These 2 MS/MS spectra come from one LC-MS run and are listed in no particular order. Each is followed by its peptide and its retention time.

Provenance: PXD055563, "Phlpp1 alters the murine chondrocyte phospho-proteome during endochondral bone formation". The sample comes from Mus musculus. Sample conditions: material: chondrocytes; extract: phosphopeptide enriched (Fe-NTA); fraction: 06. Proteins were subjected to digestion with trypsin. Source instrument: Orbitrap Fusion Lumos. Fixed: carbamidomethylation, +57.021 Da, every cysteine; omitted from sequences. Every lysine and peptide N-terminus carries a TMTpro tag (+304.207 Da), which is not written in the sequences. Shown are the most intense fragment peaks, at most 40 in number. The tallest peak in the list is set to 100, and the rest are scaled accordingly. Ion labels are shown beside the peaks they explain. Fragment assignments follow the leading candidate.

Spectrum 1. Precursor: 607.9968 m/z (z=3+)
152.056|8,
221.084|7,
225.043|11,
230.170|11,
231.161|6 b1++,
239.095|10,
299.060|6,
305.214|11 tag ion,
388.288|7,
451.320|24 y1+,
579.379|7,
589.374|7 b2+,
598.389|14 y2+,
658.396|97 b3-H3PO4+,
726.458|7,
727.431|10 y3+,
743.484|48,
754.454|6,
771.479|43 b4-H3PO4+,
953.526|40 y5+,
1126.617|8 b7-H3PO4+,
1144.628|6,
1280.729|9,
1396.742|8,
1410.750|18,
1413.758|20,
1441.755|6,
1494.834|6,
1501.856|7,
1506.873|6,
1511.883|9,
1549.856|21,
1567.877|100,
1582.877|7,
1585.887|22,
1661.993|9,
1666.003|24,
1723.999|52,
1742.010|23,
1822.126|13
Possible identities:
1. RQS(+79.97)IPEEFK (confidence 0.99)
Retention time: 69.5 min

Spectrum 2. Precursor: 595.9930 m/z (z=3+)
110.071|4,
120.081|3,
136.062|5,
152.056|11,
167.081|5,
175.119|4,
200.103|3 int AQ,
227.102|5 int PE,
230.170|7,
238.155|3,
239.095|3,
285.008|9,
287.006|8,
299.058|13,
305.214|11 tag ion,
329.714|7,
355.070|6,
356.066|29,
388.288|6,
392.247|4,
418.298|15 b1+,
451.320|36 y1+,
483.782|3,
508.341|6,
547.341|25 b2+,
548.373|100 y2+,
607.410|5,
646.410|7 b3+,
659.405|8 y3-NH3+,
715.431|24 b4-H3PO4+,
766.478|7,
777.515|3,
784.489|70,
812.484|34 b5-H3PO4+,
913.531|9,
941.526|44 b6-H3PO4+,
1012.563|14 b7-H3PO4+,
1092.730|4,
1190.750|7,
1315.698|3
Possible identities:
1. LEVS(+79.97)PEAQPK (confidence 0.99)
Retention time: 74.4 min